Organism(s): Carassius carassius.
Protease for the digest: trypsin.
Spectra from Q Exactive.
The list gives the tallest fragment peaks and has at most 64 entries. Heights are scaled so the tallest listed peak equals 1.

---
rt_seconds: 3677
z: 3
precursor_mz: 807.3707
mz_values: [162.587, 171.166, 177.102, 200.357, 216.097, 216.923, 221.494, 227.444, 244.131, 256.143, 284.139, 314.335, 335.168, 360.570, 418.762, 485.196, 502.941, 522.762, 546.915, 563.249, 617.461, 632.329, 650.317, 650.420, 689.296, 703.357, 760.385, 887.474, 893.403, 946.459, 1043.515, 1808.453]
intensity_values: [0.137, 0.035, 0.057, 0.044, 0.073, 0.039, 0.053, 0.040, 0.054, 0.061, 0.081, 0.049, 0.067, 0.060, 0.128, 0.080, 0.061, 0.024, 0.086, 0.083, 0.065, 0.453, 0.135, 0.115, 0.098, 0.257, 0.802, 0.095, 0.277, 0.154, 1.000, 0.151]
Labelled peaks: 632.329 -> y6, 703.357 -> y7 +A, 760.385 -> y8 +G, 946.459 -> y9 +W, 1043.515 -> y10 +P, 216.097 -> b3 +SAG, 893.403 -> b9, 689.296 -> b14++, 244.131 -> internal DK, 256.143 -> internal PW-CO, 284.139 -> internal PW, 485.196 -> internal PSAND
Sequence: SAGFSEDKAPSANDPWGAPSETAK (highly likely, 90%)
PTMs: none
Calculated mass: 2419.0928 Da
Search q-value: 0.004
Protein match: Epsin-1 isoform X1 (epn1b, A0A6P6RJK0)